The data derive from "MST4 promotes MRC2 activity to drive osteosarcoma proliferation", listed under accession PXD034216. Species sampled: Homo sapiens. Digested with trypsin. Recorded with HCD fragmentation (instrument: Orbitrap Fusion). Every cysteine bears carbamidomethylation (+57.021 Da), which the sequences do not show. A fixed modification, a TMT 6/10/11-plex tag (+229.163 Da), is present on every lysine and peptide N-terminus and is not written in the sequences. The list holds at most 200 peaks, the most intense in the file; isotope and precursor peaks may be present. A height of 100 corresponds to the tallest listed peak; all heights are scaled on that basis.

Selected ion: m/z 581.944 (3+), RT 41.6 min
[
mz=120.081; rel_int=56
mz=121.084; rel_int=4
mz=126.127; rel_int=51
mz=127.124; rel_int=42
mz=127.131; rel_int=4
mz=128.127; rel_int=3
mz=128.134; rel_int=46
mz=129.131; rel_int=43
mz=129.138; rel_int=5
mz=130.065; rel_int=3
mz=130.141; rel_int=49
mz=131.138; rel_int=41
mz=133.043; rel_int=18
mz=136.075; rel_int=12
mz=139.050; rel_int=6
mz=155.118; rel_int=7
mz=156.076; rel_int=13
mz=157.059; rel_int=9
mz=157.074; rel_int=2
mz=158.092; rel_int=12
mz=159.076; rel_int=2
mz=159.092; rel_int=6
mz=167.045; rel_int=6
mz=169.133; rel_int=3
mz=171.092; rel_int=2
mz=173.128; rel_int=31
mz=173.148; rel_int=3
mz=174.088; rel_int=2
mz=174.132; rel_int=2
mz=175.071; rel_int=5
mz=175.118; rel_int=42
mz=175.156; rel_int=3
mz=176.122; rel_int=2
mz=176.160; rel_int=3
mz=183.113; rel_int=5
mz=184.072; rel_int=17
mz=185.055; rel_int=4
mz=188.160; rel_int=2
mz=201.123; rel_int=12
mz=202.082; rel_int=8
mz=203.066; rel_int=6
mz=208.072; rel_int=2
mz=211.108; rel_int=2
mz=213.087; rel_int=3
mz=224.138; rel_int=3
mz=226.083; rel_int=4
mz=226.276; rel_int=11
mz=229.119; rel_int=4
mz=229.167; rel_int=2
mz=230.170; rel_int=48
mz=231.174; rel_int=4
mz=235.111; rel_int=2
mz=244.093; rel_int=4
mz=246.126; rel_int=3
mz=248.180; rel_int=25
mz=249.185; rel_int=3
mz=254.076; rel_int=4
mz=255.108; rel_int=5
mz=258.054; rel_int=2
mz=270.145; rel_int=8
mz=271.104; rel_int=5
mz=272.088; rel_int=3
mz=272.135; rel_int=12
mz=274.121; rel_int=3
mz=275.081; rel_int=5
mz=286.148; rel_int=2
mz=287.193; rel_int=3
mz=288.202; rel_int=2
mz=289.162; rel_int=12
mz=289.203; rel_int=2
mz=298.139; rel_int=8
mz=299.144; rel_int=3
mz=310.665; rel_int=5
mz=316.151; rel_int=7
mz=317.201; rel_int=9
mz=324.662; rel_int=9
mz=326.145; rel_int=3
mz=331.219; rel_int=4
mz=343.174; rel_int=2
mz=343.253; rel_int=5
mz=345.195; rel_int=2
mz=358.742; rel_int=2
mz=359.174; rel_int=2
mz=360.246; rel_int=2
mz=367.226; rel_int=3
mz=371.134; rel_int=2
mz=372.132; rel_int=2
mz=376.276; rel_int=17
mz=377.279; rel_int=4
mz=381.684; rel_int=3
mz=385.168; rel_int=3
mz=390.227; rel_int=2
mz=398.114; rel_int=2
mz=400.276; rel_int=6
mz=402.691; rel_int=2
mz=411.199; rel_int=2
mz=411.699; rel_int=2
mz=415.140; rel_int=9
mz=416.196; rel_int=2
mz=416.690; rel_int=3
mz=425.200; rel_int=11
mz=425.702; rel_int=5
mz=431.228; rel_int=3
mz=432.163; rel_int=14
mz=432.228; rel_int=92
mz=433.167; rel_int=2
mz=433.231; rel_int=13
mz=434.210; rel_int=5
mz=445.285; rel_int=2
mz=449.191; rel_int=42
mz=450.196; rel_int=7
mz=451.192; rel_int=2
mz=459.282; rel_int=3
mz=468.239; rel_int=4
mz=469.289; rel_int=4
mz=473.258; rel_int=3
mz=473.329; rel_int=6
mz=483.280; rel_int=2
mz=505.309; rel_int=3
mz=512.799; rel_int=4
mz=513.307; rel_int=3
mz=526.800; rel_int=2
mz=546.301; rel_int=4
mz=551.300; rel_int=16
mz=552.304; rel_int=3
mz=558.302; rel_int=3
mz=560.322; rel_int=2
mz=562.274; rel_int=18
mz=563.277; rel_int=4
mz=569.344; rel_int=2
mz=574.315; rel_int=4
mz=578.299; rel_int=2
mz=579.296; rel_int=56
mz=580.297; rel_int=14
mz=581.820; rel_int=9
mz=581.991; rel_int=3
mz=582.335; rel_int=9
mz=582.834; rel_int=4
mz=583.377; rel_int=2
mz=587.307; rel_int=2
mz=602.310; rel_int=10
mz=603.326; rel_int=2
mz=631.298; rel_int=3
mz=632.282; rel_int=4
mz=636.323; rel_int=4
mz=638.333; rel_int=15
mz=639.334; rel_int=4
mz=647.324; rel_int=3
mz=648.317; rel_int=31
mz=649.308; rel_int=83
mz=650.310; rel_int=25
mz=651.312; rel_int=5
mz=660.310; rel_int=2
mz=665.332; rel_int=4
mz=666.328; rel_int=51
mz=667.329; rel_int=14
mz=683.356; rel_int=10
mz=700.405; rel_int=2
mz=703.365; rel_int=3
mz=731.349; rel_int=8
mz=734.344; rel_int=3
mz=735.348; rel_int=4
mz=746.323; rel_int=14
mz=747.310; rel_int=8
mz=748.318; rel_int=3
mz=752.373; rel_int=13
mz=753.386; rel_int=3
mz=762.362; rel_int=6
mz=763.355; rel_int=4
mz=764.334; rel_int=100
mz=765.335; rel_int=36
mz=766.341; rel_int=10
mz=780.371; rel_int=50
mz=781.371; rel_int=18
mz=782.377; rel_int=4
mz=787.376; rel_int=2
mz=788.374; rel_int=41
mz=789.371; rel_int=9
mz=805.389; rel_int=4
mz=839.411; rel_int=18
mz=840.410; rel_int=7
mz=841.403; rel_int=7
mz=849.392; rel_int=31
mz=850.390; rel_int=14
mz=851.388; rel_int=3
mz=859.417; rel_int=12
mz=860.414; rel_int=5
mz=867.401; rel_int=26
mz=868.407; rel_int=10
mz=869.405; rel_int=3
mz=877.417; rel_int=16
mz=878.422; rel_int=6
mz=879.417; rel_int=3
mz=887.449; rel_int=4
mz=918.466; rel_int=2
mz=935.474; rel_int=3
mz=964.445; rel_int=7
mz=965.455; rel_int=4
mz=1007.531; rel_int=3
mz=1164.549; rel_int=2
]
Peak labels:
- y6, 764.334
- b2, 432.228
- y5, 649.308
- b3, 579.296
- imm. F, 120.081
- reporter ion, 126.127
- b4, 666.328
- b5, 780.371
- reporter ion, 130.141
- cleaved tag, 230.170
- reporter ion, 128.134
- reporter ion, 129.131
- y1, 175.118
- reporter ion, 127.124
- y3, 449.191
- reporter ion, 131.138
- y6 isotope, 765.335
- int. SL-CO, 173.128
- b6-H2O, 849.392
- b4-H2O, 648.317
- b6, 867.401
- y5 isotope, 650.310
- y4, 562.274
- imm. C(cam), 133.043
- b5 isotope, 781.371
- a6, 839.411
- int. SN-H2O, 184.072
- a3, 551.300
- y7, 877.417
- a4, 638.333
- b4 isotope, 667.329
- y3-NH3, 432.163
- b3 isotope, 580.297
- y6-H2O, 746.323
- b6-H2O isotope, 850.390
- b2 isotope, 433.231
- a5, 752.373
- y2, 289.162
- y2-NH3, 272.135
- int. SL, 201.123
- y1-NH3, 158.092
- y6 2nd isotope, 766.341
- b6 isotope, 868.407
- b1, 317.201
- int. SN, 202.082
- y6-NH3, 747.310
- y8, 964.445
- y5-H2O 2+, 316.151
- a6 isotope, 840.410
- y3 isotope, 450.196
- int. DS, 203.066
- y7 isotope, 878.422
- b5-H2O, 762.362
- y5 2nd isotope, 651.312
- int. CN, 275.081
- int. DS-CO, 175.071
- reporter ion, 129.138
- int. SL-H2O, 183.113
- reporter ion, 127.131
- int. LD, 229.119
- y4 isotope, 563.277
- y5-NH3, 632.282
- a4 isotope, 639.334
- b5 2nd isotope, 782.377
- int. DS-H2O, 185.055
- imm. F isotope, 121.084
- y8 isotope, 965.455
- cleaved tag isotope, 231.174
- reporter ion, 128.127
- y5-H2O, 631.298
- b6 2nd isotope, 869.405
- int. LC, 274.121
- a3 isotope, 552.304
- b6-H2O 2nd isotope, 851.388
- int. LC-CO, 246.126
- y6-NH3 isotope, 748.318
- int. SL-CO isotope, 174.132
- int. SN-CO, 174.088
- a1, 289.203
- y3-NH3 isotope, 433.167
- y1 isotope, 176.122
Rank 1: SDFSNSLDSLCNR, 99%
Chemical formula: C68[13C]4H115N20[15N]O27S
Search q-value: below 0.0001
Taxon: Homo sapiens
Measured neutral mass: 1742.810 Da
Order taken from the database: none